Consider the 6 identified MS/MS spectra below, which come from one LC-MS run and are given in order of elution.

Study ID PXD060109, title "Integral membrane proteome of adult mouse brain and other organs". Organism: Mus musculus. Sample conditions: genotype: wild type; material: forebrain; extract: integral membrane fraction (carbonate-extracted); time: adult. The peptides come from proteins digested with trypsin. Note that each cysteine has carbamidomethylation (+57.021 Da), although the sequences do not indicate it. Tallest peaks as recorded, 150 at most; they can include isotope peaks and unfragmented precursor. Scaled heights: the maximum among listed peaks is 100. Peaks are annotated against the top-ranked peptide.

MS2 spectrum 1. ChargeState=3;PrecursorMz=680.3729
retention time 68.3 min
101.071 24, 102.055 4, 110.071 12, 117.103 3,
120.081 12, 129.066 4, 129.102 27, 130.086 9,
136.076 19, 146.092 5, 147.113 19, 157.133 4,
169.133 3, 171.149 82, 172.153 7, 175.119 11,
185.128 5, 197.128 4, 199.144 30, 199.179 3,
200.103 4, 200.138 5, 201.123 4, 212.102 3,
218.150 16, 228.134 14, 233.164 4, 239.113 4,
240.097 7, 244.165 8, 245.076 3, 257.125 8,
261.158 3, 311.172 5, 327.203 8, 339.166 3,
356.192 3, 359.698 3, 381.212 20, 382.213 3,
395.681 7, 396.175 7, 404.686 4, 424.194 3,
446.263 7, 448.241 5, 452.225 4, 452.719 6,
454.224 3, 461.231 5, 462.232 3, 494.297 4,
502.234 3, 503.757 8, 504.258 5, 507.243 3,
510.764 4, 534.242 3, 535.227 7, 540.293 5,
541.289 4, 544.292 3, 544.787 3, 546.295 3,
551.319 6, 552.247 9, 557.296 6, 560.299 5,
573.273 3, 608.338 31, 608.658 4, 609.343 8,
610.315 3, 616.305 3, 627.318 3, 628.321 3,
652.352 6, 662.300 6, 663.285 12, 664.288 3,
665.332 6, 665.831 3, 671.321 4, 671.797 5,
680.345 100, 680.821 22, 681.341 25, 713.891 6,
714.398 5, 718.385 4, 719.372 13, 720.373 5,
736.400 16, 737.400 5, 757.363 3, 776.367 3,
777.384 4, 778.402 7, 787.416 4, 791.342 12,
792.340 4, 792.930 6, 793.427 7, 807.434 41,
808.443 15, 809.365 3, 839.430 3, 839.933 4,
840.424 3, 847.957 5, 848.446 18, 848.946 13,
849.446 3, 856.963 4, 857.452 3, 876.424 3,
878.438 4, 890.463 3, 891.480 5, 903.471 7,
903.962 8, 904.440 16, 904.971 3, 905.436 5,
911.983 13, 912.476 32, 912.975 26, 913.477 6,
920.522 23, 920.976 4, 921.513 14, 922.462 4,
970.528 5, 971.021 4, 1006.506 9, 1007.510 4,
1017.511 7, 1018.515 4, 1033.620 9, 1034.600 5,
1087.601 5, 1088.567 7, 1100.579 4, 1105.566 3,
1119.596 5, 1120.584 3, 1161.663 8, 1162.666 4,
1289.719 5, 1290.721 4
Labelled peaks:
mz,ion
147.113,y1
218.150,y2
381.212,y3
494.297,y4
551.319,y5
608.338,y6
736.400,y7
807.434,y8
920.522,y9
1033.620,y10
1161.663,y11
1289.719,y12
713.891,y13^2
792.930,y15^2
856.963,y16^2
920.976,y17^2
970.528,y18^2
199.144,b2
327.203,b3
878.438,b8
1006.506,b9
503.757,b9^2
1119.596,b10
560.299,b10^2
652.352,b12^2
129.102,y1-H2O
130.086,y1-NH3
200.138,y2-H2O
201.123,y2-NH3
719.372,y7-NH3
847.957,y16-H2O^2
848.446,y16-NH3^2
911.983,y17-H2O^2
912.476,y17-NH3^2
171.149,a2
157.133,LA-CO internal
185.128,LA internal
200.103,AQ internal
228.134,VQ internal
239.113,TH internal
257.125,QQ internal
356.192,VQQ internal
424.194,QGTH internal
101.071,imm Q
110.071,imm H
136.076,imm Y
172.153,a2 isotope
382.213,y3 isotope
504.258,b9^2 isotope
609.343,y6 isotope
714.398,y13^2 isotope
720.373,y7-NH3 isotope
737.400,y7 isotope
793.427,y15^2 isotope
808.443,y8 isotope
848.946,y16-NH3^2 isotope
849.446,y16-NH3^2 2nd isotope
912.975,y17-NH3^2 isotope
913.477,y17-NH3^2 2nd isotope
971.021,y18^2 isotope
1007.510,b9 isotope
1162.666,y11 isotope
1290.721,y12 isotope
Candidates, best first:
  VVQQGTHQQLLAQGGLYAK: 0.99
Molecular formula: C90H147N27O27
Bonds covered: 17 of 18
Protein: ABC-type oligopeptide transporter ABCB9 (Abcb9, Q9JJ59)
Order not fixed by the main ion series: G5-T6

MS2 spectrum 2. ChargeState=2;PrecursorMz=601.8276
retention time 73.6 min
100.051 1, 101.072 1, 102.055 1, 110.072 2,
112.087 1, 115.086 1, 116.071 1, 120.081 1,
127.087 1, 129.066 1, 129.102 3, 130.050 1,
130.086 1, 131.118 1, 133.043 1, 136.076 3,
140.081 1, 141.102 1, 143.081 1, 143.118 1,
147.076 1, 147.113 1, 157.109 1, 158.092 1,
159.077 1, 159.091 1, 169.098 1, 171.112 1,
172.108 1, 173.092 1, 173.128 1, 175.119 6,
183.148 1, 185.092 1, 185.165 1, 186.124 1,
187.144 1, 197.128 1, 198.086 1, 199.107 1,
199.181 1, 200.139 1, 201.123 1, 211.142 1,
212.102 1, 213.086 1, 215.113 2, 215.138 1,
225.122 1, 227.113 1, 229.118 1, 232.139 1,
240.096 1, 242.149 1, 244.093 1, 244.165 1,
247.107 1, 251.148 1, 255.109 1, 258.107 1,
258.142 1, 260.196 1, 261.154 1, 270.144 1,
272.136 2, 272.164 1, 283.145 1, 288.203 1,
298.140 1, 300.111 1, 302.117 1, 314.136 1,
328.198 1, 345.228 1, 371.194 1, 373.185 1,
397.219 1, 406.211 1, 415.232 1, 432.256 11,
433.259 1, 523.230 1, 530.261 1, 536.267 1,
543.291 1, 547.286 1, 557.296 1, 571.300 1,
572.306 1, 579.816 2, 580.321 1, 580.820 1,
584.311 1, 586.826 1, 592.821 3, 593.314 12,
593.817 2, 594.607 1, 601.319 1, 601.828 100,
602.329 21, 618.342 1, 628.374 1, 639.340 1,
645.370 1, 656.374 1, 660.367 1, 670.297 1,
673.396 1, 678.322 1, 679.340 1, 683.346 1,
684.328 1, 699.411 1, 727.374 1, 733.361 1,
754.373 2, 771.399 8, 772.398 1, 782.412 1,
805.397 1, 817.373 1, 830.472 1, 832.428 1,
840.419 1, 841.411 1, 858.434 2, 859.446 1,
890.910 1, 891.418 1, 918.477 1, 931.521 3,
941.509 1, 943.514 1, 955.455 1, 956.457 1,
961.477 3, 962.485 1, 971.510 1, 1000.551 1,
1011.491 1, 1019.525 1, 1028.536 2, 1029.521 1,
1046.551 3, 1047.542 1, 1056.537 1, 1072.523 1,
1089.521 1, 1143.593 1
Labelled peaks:
mz,ion
175.119,y1
232.139,y2
345.228,y3
432.256,y4
645.370,y6
771.399,b7
858.434,b8
971.510,b9
1028.536,b10
157.109,y1-H2O
158.092,y1-NH3
215.113,y2-NH3
328.198,y3-NH3
415.232,y4-NH3
943.514,y9-NH3
225.122,b2-H2O
754.373,b7-NH3
840.419,b8-H2O
841.411,b8-NH3
1011.491,b10-NH3
102.055,a1
215.138,a2
592.821,p-H2O^2
593.314,p-NH3^2
601.828,p^2
143.118,LG-CO internal
171.112,LG internal
173.128,TV-CO internal
201.123,TV internal
229.118,LD internal
258.142,GSL internal
112.087,imm R-NH3
433.259,y4 isotope
593.817,p-NH3^2 isotope
602.329,p^2 isotope
772.398,b7 isotope
Candidates, best first:
  ELDTVRGSLGR: 0.95
Molecular formula: C49H87N17O18
Bonds covered: 5 of 10
Protein: FYVE and coiled-coil domain-containing protein 1 (Fyco1, Q8VDC1)
Order not fixed by the main ion series: E1-V5, R6-G7

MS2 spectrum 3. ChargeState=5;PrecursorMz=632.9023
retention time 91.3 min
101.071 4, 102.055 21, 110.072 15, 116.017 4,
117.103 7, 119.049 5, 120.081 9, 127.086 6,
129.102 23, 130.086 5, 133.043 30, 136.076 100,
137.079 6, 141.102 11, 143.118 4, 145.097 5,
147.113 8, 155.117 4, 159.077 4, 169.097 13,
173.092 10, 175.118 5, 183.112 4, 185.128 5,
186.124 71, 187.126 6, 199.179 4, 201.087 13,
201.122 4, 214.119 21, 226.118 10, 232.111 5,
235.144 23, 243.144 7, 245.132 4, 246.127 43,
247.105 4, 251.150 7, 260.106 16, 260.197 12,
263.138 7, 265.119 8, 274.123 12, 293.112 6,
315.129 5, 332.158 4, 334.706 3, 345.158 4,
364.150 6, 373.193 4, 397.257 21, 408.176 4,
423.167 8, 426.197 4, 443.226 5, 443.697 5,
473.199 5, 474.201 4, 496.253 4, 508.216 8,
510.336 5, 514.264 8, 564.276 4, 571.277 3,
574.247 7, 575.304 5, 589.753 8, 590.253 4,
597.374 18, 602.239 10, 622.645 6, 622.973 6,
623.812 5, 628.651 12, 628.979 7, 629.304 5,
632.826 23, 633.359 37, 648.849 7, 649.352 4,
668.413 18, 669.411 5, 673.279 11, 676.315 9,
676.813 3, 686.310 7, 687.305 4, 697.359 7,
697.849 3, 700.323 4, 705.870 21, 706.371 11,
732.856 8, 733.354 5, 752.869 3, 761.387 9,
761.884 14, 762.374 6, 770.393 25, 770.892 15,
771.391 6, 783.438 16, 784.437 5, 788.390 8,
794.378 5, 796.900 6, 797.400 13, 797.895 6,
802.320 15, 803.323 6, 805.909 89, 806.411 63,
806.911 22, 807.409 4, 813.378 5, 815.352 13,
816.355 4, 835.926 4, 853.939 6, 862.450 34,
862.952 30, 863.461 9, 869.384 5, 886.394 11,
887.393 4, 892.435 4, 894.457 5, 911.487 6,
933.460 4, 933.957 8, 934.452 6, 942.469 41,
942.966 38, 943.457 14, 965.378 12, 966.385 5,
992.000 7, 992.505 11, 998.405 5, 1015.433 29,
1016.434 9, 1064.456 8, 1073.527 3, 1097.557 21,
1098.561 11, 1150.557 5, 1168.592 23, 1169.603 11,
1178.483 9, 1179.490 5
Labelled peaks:
mz,ion
147.113,y1
260.197,y2
397.257,y3
510.336,y4
597.374,y5
668.413,y6
334.706,y6^2
783.438,y7
911.487,y8
1097.557,y10
1168.592,y11
648.849,y12^2
705.870,y13^2
770.393,y14^2
805.909,y15^2
862.450,y16^2
575.304,y16^3
942.469,y17^2
628.651,y17^3
992.000,y18^2
1073.527,y19^2
214.119,b2
571.277,b5
686.310,b6
815.352,b7
408.176,b7^2
886.394,b8
443.697,b8^2
1015.433,b9
508.216,b9^2
1178.483,b10
589.753,b10^2
129.102,y1-H2O
130.086,y1-NH3
894.457,y8-NH3
697.359,y13-NH3^2
761.387,y14-H2O^2
761.884,y14-NH3^2
796.900,y15-H2O^2
797.400,y15-NH3^2
853.939,y16-NH3^2
933.460,y17-H2O^2
933.957,y17-NH3^2
998.405,b9-NH3
186.124,a2
629.304,p-H2O^5
159.077,AS internal
173.092,EA-CO internal
183.112,SI-H2O internal
185.128,IA internal
201.087,EA internal
201.122,SI internal
232.111,VC-CO internal
235.144,YV-CO internal
243.144,KN internal
246.127,CI-CO internal
251.150,IH internal
260.106,VC internal
263.138,YV internal
265.119,EY-CO internal
274.123,CI internal
293.112,EY internal
315.129,AEN internal
345.158,CIA internal
364.150,AEY internal
373.193,VCI internal
423.167,YVC internal
443.226,AENK internal
473.199,DKND internal
474.201,CIAE internal
101.071,imm Q
102.055,imm E
110.072,imm H
133.043,imm C(cam)
136.076,imm Y
137.079,imm Y isotope
187.126,a2 isotope
590.253,b10^2 isotope
649.352,y12^2 isotope
669.411,y6 isotope
706.371,y13^2 isotope
770.892,y14^2 isotope
771.391,y14^2 2nd isotope
784.437,y7 isotope
797.895,y15-NH3^2 isotope
806.411,y15^2 isotope
806.911,y15^2 2nd isotope
807.409,y15^2 3rd isotope
816.355,b7 isotope
862.952,y16^2 isotope
863.461,y16^2 2nd isotope
887.393,b8 isotope
934.452,y17-NH3^2 isotope
942.966,y17^2 isotope
992.505,y18^2 isotope
1016.434,b9 isotope
1098.561,y10 isotope
1169.603,y11 isotope
1179.490,b10 isotope
Candidates, best first:
  NVDKNDEAEYVCIAENKAGEQDASIHLK: 0.99
Molecular formula: C132H210N38O50S
Bonds covered: 23 of 27
Protein: Neural cell adhesion molecule 1 (Ncam1, P13595)
Order not fixed by the main ion series: N1-V2, D3-N5, G19-E20

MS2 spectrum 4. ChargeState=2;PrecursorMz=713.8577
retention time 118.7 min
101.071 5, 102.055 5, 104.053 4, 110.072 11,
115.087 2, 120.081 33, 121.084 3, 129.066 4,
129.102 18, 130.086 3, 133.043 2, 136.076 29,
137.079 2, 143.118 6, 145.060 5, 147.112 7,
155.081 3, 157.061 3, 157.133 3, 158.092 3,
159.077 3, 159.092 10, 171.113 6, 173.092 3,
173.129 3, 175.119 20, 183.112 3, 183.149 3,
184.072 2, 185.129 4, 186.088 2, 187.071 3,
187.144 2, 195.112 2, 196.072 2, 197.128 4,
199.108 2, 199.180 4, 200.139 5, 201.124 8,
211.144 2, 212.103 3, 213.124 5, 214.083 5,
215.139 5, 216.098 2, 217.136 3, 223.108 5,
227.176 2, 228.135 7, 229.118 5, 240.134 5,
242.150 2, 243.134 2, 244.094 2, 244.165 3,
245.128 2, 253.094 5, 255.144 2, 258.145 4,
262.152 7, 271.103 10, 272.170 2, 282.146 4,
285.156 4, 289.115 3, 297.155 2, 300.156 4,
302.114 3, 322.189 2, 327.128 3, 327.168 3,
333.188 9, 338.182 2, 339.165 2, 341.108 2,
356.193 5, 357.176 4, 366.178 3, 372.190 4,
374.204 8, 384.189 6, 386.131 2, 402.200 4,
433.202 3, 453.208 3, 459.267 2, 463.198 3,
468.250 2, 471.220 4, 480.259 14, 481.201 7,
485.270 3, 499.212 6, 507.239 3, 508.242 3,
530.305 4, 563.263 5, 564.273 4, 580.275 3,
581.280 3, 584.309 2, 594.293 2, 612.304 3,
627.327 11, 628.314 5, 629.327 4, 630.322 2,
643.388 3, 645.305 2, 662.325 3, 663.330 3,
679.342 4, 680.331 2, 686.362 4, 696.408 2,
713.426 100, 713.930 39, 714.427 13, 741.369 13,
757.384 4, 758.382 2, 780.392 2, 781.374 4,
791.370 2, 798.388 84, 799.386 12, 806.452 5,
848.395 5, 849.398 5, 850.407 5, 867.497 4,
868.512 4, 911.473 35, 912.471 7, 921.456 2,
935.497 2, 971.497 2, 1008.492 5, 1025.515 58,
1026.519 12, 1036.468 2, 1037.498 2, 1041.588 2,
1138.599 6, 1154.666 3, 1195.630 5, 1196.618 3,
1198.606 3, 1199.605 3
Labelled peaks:
mz,ion
175.119,y1
262.152,y2
333.188,y3
480.259,y4
627.327,y5
741.369,y6
798.388,y7
911.473,y8
1025.515,y9
1138.599,y10
1195.630,y11
145.060,b2
289.115,b4
402.200,b5
629.327,b7
158.092,y1-NH3
245.128,y2-NH3
781.374,y7-NH3
1008.492,y9-NH3
214.083,b3-H2O
271.103,b4-H2O
384.189,b5-H2O
499.212,b6-NH3
612.304,b7-NH3
374.204,a5
143.118,GL-CO internal
159.077,AS internal
171.113,GL internal
200.139,LN-CO internal
228.135,LN internal
240.134,SGL-H2O internal
258.145,SGL internal
285.156,GLN internal
372.190,SGLN internal
120.081,imm F
121.084,imm F isotope
799.386,y7 isotope
912.471,y8 isotope
1026.519,y9 isotope
Candidates, best first:
  GSSGLNLGNFFASR: 0.99
Molecular formula: C62H95N19O20
Bonds covered: 12 of 13
Protein: Peptidyl-glycine alpha-amidating monooxygenase (Pam, P97467)
Order not fixed by the main ion series: G1-S2

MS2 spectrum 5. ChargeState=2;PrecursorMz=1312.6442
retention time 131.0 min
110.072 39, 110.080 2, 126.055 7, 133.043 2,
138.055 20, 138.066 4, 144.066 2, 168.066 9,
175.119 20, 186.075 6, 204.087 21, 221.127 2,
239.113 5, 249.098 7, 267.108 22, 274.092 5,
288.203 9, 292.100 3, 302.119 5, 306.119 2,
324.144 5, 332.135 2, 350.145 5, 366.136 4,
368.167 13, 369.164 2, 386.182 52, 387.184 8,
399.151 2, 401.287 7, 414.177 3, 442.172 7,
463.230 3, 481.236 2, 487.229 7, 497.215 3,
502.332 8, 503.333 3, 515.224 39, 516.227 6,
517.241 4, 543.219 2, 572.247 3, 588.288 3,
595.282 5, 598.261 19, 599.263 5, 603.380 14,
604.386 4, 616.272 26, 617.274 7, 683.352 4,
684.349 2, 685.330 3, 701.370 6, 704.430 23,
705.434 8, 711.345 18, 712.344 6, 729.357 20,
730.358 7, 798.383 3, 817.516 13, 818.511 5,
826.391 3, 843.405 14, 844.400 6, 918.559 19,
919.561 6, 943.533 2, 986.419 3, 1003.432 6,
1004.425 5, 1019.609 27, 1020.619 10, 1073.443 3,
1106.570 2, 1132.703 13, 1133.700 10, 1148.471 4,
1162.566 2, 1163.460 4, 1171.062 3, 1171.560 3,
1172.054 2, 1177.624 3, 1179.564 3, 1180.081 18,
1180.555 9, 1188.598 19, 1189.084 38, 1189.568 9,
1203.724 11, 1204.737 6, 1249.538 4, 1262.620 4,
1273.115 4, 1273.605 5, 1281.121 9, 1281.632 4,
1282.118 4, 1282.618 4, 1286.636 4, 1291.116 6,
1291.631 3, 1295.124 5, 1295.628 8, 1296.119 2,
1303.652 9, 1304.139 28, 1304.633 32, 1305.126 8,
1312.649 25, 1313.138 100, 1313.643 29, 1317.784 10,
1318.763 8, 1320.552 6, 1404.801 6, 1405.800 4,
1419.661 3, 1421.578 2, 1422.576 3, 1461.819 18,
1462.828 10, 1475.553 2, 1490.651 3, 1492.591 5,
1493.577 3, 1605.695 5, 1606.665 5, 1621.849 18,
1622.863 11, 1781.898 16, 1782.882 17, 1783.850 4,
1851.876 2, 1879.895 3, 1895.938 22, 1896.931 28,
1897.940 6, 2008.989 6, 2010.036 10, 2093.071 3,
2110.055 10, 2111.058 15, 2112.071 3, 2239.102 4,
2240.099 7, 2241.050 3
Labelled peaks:
mz,ion
175.119,y1
288.203,y2
401.287,y3
502.332,y4
603.380,y5
704.430,y6
817.516,y7
918.559,y8
1019.609,y9
1132.703,y10
1203.724,y11
1317.784,y12
1404.801,y13
1461.819,y14
1621.849,y15
1781.898,y16
1895.938,y17
2008.989,y18
2110.055,y19
2239.102,y20
1188.598,y21^2
386.182,b3
515.224,b4
616.272,b5
729.357,b6
843.405,b7
1003.432,b8
1163.460,b9
1421.578,b12
1492.591,b13
1605.695,b14
2093.071,y19-NH3
1179.564,y21-H2O^2
1180.081,y21-NH3^2
368.167,b3-H2O
497.215,b4-H2O
598.261,b5-H2O
711.345,b6-H2O
986.419,b8-NH3
1475.553,b13-NH3
221.127,a2
487.229,a4
1303.652,p-H2O^2
1304.139,p-NH3^2
1312.649,p^2
239.113,HE-CO internal
249.098,HE-H2O internal
267.108,HE internal
414.177,FHE internal
110.072,imm H
133.043,imm C(cam)
387.184,b3 isotope
503.333,y4 isotope
516.227,b4 isotope
599.263,b5-H2O isotope
604.386,y5 isotope
617.274,b5 isotope
705.434,y6 isotope
712.344,b6-H2O isotope
730.358,b6 isotope
919.561,y8 isotope
1020.619,y9 isotope
1133.700,y10 isotope
1204.737,y11 isotope
1304.633,p-NH3^2 isotope
1305.126,p-NH3^2 2nd isotope
1405.800,y13 isotope
1422.576,b12 isotope
1462.828,y14 isotope
1622.863,y15 isotope
1896.931,y17 isotope
1897.940,y17 2nd isotope
2111.058,y19 isotope
2112.071,y19 2nd isotope
2240.099,y20 isotope
Candidates, best first:
  TFHETLNCCGSNALTTLTTTILR: 0.99
Molecular formula: C110H182N32O38S2
Bonds covered: 21 of 22
Protein: CD81 antigen (Cd81, P35762)
Order not fixed by the main ion series: T1-F2

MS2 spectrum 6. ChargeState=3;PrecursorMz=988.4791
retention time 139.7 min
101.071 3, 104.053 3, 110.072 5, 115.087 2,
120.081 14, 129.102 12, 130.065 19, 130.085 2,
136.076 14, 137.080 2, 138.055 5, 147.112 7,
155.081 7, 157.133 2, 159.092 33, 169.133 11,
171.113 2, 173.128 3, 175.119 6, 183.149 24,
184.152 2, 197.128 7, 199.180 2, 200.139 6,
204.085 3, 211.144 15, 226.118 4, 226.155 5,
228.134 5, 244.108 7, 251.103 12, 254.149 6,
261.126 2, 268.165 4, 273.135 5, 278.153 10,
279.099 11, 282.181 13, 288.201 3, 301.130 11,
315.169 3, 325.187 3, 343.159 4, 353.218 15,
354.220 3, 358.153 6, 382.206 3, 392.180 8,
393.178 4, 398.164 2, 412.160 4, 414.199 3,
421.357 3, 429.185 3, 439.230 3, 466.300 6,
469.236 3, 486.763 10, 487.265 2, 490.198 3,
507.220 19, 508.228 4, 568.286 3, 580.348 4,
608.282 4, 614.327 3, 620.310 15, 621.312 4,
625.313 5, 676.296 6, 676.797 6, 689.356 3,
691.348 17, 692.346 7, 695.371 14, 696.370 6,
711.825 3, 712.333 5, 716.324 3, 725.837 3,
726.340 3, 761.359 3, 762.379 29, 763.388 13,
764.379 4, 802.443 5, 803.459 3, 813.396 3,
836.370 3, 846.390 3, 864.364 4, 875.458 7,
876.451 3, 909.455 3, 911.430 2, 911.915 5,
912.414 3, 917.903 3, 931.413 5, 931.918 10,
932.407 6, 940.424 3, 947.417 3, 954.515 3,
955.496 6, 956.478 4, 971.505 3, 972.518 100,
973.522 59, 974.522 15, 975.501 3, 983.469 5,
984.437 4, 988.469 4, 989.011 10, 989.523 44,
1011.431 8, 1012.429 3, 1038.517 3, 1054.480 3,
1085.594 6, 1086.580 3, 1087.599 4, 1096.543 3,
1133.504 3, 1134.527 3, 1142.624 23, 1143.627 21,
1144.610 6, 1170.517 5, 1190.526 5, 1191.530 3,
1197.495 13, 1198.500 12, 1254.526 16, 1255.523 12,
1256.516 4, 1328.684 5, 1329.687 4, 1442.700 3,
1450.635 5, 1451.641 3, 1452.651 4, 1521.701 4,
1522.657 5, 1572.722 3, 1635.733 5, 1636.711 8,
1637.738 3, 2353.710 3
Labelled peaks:
mz,ion
147.112,y1
278.153,y2
393.178,y3
507.220,y4
620.310,y5
691.348,y6
762.379,y7
875.458,y8
972.518,y9
486.763,y9^2
1085.594,y10
1142.624,y11
1328.684,y12
279.099,b2
392.180,b3
864.364,b7
1011.431,b8
1197.495,b9
1254.526,b10
676.296,b11^2
1450.635,b12
725.837,b12^2
1521.701,b13
761.359,b13^2
1635.733,b14
129.102,y1-H2O
130.085,y1-NH3
261.126,y2-NH3
490.198,y4-NH3
954.515,y9-H2O
955.496,y9-NH3
1133.504,b9-CH4SO
1190.526,b10-CH4SO
931.413,b16-NH3^2
251.103,a2
155.081,GP internal
169.133,PV-CO internal
171.113,VA internal
183.149,LP-CO internal
197.128,PV internal
200.139,IN-CO internal
211.144,LP internal
228.134,IN internal
244.108,WG internal
254.149,GPV internal
268.165,PVA internal
273.135,NW-CO internal
282.181,PIA internal
301.130,NW internal
325.187,GPVA internal
343.159,IND internal
353.218,PIAA internal
358.153,NWG internal
382.206,PVAN internal
414.199,AIND internal
466.300,PIAAI internal
568.286,PVANW internal
580.348,PIAAIN internal
625.313,PVANWG internal
104.053,imm M
110.072,imm H
120.081,imm F
136.076,imm Y
159.092,imm W
137.080,imm Y isotope
184.152,LP-CO internal isotope
354.220,PIAA internal isotope
487.265,y9^2 isotope
508.228,y4 isotope
621.312,y5 isotope
676.797,b11^2 isotope
692.346,y6 isotope
726.340,b12^2 isotope
763.388,y7 isotope
931.918,b16-NH3^2 isotope
973.522,y9 isotope
974.522,y9 2nd isotope
1012.429,b8 isotope
1143.627,y11 isotope
1191.530,b10-CH4SO isotope
1198.500,b9 isotope
1255.523,b10 isotope
1256.516,b10 2nd isotope
1329.687,y12 isotope
1451.641,b12 isotope
1452.651,b12 2nd isotope
Candidates, best first:
  DYLM[Oxidation]STHFWGPVANWGLPIAAINDMK: 0.99
Molecular formula: C137H199N33O37S2
Bonds covered: 21 of 25
Protein: Mitochondrial pyruvate carrier 1 (Mpc1, P63030)
Order not fixed by the main ion series: D1-Y2, M4-H7